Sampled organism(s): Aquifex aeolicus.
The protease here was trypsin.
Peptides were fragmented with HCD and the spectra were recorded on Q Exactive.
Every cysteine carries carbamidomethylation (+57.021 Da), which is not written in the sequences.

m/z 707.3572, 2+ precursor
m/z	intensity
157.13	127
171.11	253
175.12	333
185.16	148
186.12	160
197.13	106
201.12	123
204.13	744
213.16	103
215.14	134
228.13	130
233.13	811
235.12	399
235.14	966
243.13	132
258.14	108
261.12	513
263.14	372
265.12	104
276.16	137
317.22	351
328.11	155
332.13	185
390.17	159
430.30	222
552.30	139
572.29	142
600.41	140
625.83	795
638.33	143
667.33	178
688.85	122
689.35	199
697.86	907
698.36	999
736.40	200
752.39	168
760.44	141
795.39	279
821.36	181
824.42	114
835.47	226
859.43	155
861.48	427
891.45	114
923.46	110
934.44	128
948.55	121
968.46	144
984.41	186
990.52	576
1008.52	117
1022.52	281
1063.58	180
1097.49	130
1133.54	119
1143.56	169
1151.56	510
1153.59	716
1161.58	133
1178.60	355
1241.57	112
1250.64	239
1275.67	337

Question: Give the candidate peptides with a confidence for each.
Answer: YPYETCGLLIGK (near certain)

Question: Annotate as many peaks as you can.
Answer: 698.36 -> parent-H2O(2+), 233.13 -> a2, 625.83 -> y11(2+), 204.13 -> y2, 1153.59 -> y10, 990.52 -> y9, 261.12 -> b2, 861.48 -> y8, 317.22 -> y3, 171.11 -> int GL, 1250.64 -> y11, 430.30 -> y4, 984.41 -> b8, 186.12 -> y2-H2O, 390.17 -> int PYE, 760.44 -> y7, 600.41 -> y6, 1097.49 -> b9

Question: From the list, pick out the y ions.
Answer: y2, y3, y4, y6, y7, y8, y9, y10 and y11.

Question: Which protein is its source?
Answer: MPN domain-containing protein (aq_1691, O67597), residues 20 to 31.

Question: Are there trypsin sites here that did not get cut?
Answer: No, none.

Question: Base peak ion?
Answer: At m/z 698.36: parent-H2O(2+), corresponding to the whole peptide after loss of water.